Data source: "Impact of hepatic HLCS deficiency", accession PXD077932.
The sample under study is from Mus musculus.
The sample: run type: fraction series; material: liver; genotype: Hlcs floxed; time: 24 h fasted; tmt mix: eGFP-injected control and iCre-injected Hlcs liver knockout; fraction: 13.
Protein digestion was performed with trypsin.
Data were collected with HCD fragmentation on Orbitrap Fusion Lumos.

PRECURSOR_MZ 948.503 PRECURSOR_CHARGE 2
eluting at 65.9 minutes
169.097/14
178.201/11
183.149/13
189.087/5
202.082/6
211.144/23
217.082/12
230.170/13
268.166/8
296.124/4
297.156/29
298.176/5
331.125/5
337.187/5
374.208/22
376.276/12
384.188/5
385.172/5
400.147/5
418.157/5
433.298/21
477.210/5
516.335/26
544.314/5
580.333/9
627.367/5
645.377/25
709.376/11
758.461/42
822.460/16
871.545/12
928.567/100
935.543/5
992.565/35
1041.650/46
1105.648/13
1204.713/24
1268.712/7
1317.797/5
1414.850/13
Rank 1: SENSPLYIGILEM[+15.9949]GK[+229.1629] (99%)
Elemental formula: C81[13C]4H139N18[15N]O27S; Matched intensity: 79%; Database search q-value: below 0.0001; Protein: Solute carrier organic anion transporter family member 1A1 (Slco1a1, Q9QXZ6); Location: 189-203; Measured neutral mass: 1894.991 Da
What each peak is: a2 = 189.087, b2 = 217.082, tag ion = 230.170, int SPL = 298.176, b3 = 331.125, int PLY = 374.208, y1 = 376.276, b4-H2O = 400.147, b4 = 418.157, y2 = 433.298, y3-CH4SO = 516.335, int PLYIG = 544.314, y3 = 580.333, y4-CH4SO = 645.377, y4 = 709.376, y5-CH4SO = 758.461, y5 = 822.460, y6-CH4SO = 871.545, y7-CH4SO = 928.567, y6 = 935.543, y7 = 992.565, y8-CH4SO = 1041.650, y8 = 1105.648, y9-CH4SO = 1204.713, y9 = 1268.712, y10-CH4SO = 1317.797, y11-CH4SO = 1414.850